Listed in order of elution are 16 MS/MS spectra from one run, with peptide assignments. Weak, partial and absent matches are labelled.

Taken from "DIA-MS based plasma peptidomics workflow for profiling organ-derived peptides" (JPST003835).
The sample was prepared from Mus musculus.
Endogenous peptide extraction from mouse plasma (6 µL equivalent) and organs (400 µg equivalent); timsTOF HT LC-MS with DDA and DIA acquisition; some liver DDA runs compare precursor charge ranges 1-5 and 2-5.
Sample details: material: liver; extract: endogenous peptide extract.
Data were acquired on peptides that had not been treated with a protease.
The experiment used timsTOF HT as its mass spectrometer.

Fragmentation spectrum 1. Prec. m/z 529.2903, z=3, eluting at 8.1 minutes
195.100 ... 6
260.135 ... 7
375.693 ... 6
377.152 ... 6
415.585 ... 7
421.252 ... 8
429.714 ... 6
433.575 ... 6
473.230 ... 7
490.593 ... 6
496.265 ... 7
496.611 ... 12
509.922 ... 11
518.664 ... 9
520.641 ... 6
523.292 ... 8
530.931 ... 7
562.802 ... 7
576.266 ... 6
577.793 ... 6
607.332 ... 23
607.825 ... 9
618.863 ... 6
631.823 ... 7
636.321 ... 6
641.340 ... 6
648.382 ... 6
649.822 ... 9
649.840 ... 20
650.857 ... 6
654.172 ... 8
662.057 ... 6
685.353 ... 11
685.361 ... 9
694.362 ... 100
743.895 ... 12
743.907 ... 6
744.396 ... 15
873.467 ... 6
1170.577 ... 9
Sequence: VVSSPDKDRGEVVKA
Reliability: good, 90%
Elemental formula: C67H116N20O24 | Mass error: +1.2 ppm | Cleavages seen: 6 of 14 | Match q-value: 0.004 | Protein's organism: Mus musculus | Precursor neutral mass: 1584.849 Da | Stretches of unproven order: P5-K7, D8-E11, V12-A15
What each peak is: y8 = 873.467, y11(2+) = 607.332, y12(2+) = 650.857, y13(2+) = 694.362, y14(2+) = 743.895, y14(3+) = 496.265, b11 = 1170.577, y13-H2O(2+) = 685.361, precursor-H2O(3+) = 523.292, y14(2+) iso1 = 744.396

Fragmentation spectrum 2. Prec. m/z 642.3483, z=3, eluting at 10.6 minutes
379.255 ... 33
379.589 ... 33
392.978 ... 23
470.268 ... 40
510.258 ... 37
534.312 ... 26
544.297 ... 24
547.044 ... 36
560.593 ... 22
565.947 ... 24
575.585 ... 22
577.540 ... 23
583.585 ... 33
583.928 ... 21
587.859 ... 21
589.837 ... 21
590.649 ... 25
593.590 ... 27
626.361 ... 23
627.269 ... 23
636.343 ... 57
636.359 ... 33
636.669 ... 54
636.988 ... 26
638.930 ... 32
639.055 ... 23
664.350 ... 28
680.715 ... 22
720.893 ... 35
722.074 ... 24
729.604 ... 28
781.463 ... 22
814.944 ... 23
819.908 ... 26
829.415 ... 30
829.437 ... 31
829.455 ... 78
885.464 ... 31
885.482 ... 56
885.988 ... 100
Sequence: [+42.0106]-SSVKRNPKKEMISELH
Reliability: good, 90%
Elemental formula: C82H141N25O26S | Mass error: +1.6 ppm | Cleavages seen: 5 of 15 | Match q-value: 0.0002 | Protein's organism: Mus musculus | Precursor neutral mass: 1924.023 Da | Stretches of unproven order: S1-K8, E10-M11, S13-L15
What each peak is: b8(2+) = 470.268, b9(2+) = 534.312, b11(2+) = 664.350, b12(2+) = 720.893, b15(2+) = 885.482, b10-H2O(2+) = 589.837, precursor-H2O(3+) = 636.343, precursor-NH3(3+) = 636.669, b15(2+) iso1 = 885.988

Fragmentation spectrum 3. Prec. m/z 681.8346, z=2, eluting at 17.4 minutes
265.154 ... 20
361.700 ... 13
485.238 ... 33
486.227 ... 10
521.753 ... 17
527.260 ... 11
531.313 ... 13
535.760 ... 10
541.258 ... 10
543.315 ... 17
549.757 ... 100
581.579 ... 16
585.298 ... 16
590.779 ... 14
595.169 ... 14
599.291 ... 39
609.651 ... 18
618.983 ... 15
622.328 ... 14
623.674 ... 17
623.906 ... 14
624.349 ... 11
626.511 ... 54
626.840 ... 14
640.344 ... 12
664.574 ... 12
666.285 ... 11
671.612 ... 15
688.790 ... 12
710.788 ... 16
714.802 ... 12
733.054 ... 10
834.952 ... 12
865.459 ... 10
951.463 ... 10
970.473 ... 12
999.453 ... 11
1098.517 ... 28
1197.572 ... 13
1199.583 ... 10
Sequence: RKPEEVDDEVF
Reliability: good, 90%
Elemental formula: C59H91N15O22 | Mass error: +6.1 ppm | Cleavages seen: 4 of 10 | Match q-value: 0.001 | Protein's organism: Mus musculus | Precursor neutral mass: 1361.655 Da | Stretches of unproven order: R1-E5, V6-D8
What each peak is: y2 = 265.154, b5 = 640.344, b8(2+) = 485.238, b9 = 1098.517, b9(2+) = 549.757, b10 = 1197.572, b10(2+) = 599.291, b5-H2O = 622.328, b6-NH3(2+) = 361.700, b8-H2O = 951.463, b10-NH3(2+) = 590.779

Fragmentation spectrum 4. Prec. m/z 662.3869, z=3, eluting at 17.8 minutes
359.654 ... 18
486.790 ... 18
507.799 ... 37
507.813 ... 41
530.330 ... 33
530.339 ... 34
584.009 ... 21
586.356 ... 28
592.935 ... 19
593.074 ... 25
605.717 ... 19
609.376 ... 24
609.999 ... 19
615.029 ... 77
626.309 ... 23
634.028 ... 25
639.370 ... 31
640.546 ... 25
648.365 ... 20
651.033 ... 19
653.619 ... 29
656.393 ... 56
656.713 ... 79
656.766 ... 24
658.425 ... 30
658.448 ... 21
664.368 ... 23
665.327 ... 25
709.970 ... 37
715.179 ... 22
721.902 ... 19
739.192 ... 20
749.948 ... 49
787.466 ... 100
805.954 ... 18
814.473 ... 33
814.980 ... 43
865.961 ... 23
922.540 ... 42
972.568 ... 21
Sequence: AASKEKKLDQVEKELLR
Reliability: good, 90%
Elemental formula: C86H153N25O28 | Mass error: +3.6 ppm | Cleavages seen: 7 of 16 | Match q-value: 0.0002 | Protein's organism: Mus musculus | Precursor neutral mass: 1984.139 Da | Stretches of unproven order: S3-K4, K6-D9, Q10-V11, E14-R17
What each peak is: y4 = 530.330, y5 = 658.425, y6 = 787.466, y8(2+) = 507.799, y12(2+) = 749.948, y13(2+) = 814.473, y15(3+) = 615.029, b12(2+) = 664.368, y13-NH3(2+) = 805.954, precursor-NH3(3+) = 656.713, y13(2+) iso1 = 814.980

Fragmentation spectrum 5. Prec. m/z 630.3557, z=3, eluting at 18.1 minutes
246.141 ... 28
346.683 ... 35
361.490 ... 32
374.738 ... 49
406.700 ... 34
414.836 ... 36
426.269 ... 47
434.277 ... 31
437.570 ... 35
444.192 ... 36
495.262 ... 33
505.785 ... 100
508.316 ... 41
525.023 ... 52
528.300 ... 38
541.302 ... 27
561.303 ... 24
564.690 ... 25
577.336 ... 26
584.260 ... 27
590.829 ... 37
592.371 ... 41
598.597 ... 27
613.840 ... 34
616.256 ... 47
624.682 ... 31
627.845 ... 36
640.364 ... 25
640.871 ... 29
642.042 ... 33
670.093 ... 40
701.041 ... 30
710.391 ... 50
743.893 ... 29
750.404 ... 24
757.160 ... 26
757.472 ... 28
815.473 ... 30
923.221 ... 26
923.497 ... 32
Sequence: HRINVKFDAVVGYKDK
Reliability: good, 90%
Elemental formula: C86H137N25O23 | Mass error: +7.1 ppm | Cleavages seen: 6 of 15 | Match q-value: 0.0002 | Protein's organism: Mus musculus | Precursor neutral mass: 1888.045 Da | Stretches of unproven order: H1-K6, F7-D8, G12-Y13, K14-K16
What each peak is: b6(2+) = 374.738, b8(2+) = 505.785, b9(2+) = 541.302, b10(2+) = 590.829, b11(2+) = 640.364, b13(2+) = 750.404, y6-NH3(2+) = 346.683, precursor-NH3(3+) = 624.682, b11(2+) iso1 = 640.871

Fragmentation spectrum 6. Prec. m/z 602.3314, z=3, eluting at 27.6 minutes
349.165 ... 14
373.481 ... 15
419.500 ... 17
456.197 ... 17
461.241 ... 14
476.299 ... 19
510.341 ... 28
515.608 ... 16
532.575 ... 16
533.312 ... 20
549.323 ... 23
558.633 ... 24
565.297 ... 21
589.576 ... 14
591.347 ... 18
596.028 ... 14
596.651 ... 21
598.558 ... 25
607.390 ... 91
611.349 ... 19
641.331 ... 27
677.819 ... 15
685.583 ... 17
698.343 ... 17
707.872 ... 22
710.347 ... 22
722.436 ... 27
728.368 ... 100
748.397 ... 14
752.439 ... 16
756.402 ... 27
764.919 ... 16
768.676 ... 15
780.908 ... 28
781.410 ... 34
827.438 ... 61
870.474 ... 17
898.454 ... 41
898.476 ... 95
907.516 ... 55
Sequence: GIQRADSVAWNPHKLL
Reliability: good, 90%
Elemental formula: C81H129N25O22 | Mass error: -1.1 ppm | Cleavages seen: 7 of 15 | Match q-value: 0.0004 | Protein's organism: Mus musculus | Precursor neutral mass: 1803.972 Da | Stretches of unproven order: G1-D6, W10-N11, H13-K14
What each peak is: y4 = 510.341, y5 = 607.390, y7 = 907.516, b6 = 641.331, b7 = 728.368, b8 = 827.438, b9 = 898.476, b14(2+) = 780.908, a9 = 870.474, precursor-NH3(3+) = 596.651, internal NPH = 349.165, internal PHKL = 476.299, b14(2+) iso1 = 781.410

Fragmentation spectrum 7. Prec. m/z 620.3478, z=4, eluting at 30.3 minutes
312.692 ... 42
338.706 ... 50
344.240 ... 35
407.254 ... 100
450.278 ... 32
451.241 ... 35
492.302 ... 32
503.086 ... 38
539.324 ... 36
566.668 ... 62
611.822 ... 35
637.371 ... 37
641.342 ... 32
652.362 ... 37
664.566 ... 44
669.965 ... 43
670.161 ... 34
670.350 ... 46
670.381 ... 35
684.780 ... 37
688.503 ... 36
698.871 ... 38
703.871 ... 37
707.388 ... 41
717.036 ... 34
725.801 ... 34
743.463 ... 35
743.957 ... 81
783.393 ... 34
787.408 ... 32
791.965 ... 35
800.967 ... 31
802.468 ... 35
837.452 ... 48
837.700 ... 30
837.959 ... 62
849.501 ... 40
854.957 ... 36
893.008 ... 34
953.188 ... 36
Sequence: DPAKAPNSPDVLEIEFKKGVPVK
Reliability: tentative, 60%
Precursor neutral mass: 2477.362 Da
What each peak is: y11(2+) = 637.371, y13(2+) = 743.463, y14(2+) = 800.967, y15(2+) = 849.501, y15(3+) = 566.668, y16(2+) = 893.008, y14-H2O(2+) = 791.965

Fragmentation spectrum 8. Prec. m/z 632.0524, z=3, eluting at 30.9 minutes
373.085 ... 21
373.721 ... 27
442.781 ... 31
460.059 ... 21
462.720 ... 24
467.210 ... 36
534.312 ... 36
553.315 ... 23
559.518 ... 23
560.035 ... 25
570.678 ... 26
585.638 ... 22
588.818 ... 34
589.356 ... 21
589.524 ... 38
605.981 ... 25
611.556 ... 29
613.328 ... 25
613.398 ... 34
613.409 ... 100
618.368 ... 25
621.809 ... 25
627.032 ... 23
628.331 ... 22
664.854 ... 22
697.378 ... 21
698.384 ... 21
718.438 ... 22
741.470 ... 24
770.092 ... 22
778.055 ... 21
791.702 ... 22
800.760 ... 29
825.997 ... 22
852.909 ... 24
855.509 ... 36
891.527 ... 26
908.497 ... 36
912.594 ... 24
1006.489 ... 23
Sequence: LAMKLQNLQLQPGKAKL
Reliability: tentative, 60%
Precursor neutral mass: 1893.135 Da
What each peak is: y6 = 613.398, y7 = 741.470, y15(2+) = 855.509, y15(3+) = 570.678

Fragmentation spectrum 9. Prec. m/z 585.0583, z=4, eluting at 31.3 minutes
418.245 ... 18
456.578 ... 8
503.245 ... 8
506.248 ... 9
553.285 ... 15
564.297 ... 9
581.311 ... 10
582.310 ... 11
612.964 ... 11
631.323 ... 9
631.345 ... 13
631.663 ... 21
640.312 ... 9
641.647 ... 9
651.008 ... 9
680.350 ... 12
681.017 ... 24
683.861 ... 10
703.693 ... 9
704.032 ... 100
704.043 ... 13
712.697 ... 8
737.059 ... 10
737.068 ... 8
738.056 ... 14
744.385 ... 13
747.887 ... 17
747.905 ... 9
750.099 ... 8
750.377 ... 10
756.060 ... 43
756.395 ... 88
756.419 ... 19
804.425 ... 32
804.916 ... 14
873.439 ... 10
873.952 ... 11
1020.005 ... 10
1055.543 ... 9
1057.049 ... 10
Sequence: AGVAFFHLQDYDRARHHLLA
Reliability: good, 90%
Elemental formula: C107H157N33O27 | Mass error: +4.9 ppm | Cleavages seen: 9 of 19 | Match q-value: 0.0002 | Protein's organism: Mus musculus | Precursor neutral mass: 2336.204 Da | Stretches of unproven order: D10-A20
What each peak is: y11(2+) = 683.861, y12(2+) = 747.887, y13(2+) = 804.425, y14(3+) = 582.310, y15(3+) = 631.323, y16(2+) = 1020.005, y16(3+) = 680.350, y17(2+) = 1055.543, y17(3+) = 704.032, y18(3+) = 737.059, y19(3+) = 756.060, internal AFFH = 503.245, y19(3+) iso1 = 756.395

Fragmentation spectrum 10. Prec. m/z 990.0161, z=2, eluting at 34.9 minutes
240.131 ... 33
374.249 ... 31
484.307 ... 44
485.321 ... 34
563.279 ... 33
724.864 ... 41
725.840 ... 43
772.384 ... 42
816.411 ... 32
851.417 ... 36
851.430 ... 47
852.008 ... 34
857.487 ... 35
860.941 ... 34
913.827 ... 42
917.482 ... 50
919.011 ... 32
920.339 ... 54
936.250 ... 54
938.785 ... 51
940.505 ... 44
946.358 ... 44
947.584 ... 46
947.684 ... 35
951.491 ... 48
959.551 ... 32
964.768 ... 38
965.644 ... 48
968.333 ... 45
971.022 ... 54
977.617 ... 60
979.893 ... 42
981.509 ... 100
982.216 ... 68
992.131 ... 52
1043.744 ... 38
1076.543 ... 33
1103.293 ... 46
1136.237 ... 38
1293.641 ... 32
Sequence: QTYGLTGSQDRAAVASLLQ
Reliability: tentative, 40%
Precursor neutral mass: 1978.018 Da
What each peak is: b5 = 563.279, b14(2+) = 724.864, y18-NH3(2+) = 917.482, b17-H2O(2+) = 851.430, precursor-NH3(2+) = 981.509

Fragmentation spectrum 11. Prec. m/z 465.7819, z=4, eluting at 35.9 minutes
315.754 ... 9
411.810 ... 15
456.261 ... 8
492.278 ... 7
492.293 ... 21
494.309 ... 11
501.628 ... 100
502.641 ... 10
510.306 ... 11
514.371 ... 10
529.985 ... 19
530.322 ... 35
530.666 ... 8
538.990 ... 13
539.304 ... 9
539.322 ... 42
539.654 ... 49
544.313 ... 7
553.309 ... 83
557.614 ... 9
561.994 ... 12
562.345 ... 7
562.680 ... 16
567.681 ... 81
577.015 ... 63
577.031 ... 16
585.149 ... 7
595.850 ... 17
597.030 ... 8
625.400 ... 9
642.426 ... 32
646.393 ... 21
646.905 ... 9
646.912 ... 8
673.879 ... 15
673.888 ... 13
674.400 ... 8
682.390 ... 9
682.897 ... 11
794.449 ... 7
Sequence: AVRELPRPEGLQRLLL
Reliability: good, 90%
Elemental formula: C83H146N26O22 | Mass error: -6.4 ppm | Cleavages seen: 9 of 15 | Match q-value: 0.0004 | Protein's organism: Mus musculus | Precursor neutral mass: 1859.098 Da | Stretches of unproven order: V2-E4, P6-G10
What each peak is: y4 = 514.371, y5 = 642.426, y11(2+) = 646.393, y15(3+) = 597.030, b4 = 456.261, b10(2+) = 553.309, b12(2+) = 673.879, b13(3+) = 501.628, b14(3+) = 539.322, b15(3+) = 577.015, y5-NH3 = 625.400, b10-H2O(2+) = 544.313, b14(3+) iso1 = 539.654

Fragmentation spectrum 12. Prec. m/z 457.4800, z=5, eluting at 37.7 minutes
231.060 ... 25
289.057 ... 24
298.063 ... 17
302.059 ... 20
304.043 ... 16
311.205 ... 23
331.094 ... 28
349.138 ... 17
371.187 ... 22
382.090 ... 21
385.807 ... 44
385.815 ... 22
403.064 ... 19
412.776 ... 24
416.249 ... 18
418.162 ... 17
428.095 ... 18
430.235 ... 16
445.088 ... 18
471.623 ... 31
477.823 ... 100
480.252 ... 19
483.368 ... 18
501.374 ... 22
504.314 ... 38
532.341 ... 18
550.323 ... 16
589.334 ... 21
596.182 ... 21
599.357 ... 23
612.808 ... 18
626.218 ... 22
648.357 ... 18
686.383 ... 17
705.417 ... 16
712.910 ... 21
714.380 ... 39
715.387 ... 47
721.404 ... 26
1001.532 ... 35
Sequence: TKVSSLIERISDPKDLKKLL
Reliability: tentative, 60%
Precursor neutral mass: 2282.364 Da
What each peak is: y4 = 501.374, y8(2+) = 477.823, b4 = 416.249, y4-H2O = 483.368, b3-H2O = 311.205, b11-NH3(2+) = 599.357

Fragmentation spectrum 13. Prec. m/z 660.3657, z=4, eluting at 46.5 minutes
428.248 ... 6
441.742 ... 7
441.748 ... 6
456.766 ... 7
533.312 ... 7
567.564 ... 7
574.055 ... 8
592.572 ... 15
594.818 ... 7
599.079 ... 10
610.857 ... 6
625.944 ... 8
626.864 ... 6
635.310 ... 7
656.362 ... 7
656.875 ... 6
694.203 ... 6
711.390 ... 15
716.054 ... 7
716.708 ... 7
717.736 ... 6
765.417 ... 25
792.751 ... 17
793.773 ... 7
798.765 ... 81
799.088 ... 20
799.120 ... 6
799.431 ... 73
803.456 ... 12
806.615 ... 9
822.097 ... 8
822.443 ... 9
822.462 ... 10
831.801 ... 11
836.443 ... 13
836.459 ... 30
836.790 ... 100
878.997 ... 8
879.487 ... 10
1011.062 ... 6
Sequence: VMEKPSPLLVGREFVRQYYTLL
Reliability: good, 90%
Elemental formula: C123H196N30O32S | Mass error: -0.6 ppm | Cleavages seen: 7 of 21 | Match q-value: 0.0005 | Precursor neutral mass: 2637.434 Da | Stretches of unproven order: V1-M2, E3-K4, P5-L8, V10-Q17, Y18-T20
What each peak is: y13(2+) = 822.443, y14(2+) = 878.997, y18(3+) = 717.736, y20(3+) = 803.456, b8(2+) = 441.742, b17(3+) = 656.362, b20(3+) = 798.765, b21(3+) = 836.459

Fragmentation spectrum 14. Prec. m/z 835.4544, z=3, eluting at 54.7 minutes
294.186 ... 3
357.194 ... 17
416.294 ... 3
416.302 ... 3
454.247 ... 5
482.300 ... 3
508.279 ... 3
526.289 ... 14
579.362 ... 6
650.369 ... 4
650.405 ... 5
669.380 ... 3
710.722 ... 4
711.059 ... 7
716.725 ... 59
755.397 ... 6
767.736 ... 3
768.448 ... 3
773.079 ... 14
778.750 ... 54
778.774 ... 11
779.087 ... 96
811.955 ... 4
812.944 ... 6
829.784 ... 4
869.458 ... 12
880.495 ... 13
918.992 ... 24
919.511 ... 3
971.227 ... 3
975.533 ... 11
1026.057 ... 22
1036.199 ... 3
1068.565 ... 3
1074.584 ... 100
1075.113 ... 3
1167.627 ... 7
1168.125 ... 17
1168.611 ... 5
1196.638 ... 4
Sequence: AVWPTLVDINSLDSLTEAYKLR
Reliability: firm, 99%
Elemental formula: C114H182N28O35 | Mass error: +3.6 ppm | Cleavages seen: 13 of 21 | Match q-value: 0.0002 | Precursor neutral mass: 2503.341 Da | Stretches of unproven order: A1-V2, N10-S11, L12-L15, T16-E17, K20-R22
What each peak is: y3 = 416.294, y4 = 579.362, y5 = 650.405, y7 = 880.495, y13(2+) = 755.397, y14(2+) = 811.955, y15(2+) = 869.458, y16(2+) = 918.992, y17(2+) = 975.533, y18(2+) = 1026.057, y19(2+) = 1074.584, y19(3+) = 716.725, y20(2+) = 1167.627, y20(3+) = 778.750, b3 = 357.194, b4 = 454.247, b11 = 1196.638, b6-H2O = 650.369, precursor-NH3(3+) = 829.784, internal PTLVD = 526.289, y20(3+) iso1 = 779.087, y20(2+) iso1 = 1168.125

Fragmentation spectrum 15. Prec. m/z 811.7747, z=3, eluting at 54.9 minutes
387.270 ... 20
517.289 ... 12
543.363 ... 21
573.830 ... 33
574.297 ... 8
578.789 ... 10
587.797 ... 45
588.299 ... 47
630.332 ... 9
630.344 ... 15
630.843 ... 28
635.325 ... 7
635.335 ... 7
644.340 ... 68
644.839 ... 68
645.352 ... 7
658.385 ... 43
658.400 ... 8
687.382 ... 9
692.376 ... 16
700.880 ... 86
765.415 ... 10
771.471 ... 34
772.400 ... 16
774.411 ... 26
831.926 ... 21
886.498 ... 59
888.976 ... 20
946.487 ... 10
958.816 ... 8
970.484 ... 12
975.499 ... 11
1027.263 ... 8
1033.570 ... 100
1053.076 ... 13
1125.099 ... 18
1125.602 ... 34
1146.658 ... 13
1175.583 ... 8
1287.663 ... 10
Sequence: IAGSAERSPTFGLLFDIDGVLVR
Reliability: firm, 99%
Elemental formula: C110H177N29O33 | Mass error: -1.7 ppm | Cleavages seen: 12 of 22 | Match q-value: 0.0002 | Protein's organism: Mus musculus | Precursor neutral mass: 2432.302 Da | Stretches of unproven order: I1-A2, G3-S4, A5-S8, P9-T10, F11-G12, G19-V20, L21-R23
What each peak is: y3 = 387.270, y5 = 543.363, y6 = 658.385, y7 = 771.471, y8 = 886.498, y9 = 1033.570, y9(2+) = 517.289, y10 = 1146.658, y10(2+) = 573.830, y19(2+) = 1053.076, y21(2+) = 1125.099, b8 = 772.400, b10 = 970.484, b12(2+) = 587.797, b13 = 1287.663, b13(2+) = 644.340, b14(2+) = 700.880, b15(2+) = 774.411, b16(2+) = 831.926, b12-H2O(2+) = 578.789, b13-H2O(2+) = 635.335, b14-NH3(2+) = 692.376, b15-H2O(2+) = 765.415, b12(2+) iso1 = 588.299, b13(2+) iso1 = 644.839, y21(2+) iso1 = 1125.602

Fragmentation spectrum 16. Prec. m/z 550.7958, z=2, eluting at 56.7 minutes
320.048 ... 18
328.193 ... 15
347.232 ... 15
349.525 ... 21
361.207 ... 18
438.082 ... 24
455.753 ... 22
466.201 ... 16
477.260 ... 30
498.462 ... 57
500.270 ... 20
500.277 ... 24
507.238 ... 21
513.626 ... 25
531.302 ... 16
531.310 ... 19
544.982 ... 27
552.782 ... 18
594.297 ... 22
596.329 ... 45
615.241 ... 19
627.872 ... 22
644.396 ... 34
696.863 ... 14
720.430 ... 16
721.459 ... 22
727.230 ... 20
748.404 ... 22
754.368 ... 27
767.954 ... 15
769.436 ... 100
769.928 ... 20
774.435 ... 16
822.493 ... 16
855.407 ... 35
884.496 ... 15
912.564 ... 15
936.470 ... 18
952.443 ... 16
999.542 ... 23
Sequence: TPEELGLDKV
Reliability: firm, 99%
Elemental formula: C48H81N11O18 | Mass error: +0.9 ppm | Cleavages seen: 5 of 9 | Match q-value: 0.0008 | Protein's organism: Mus musculus | Precursor neutral mass: 1099.577 Da | Stretches of unproven order: P2-E4, G6-L7, K9-V10
What each peak is: y3 = 361.207, y5 = 531.310, y6 = 644.396, y9 = 999.542, y9(2+) = 500.270, b8 = 855.407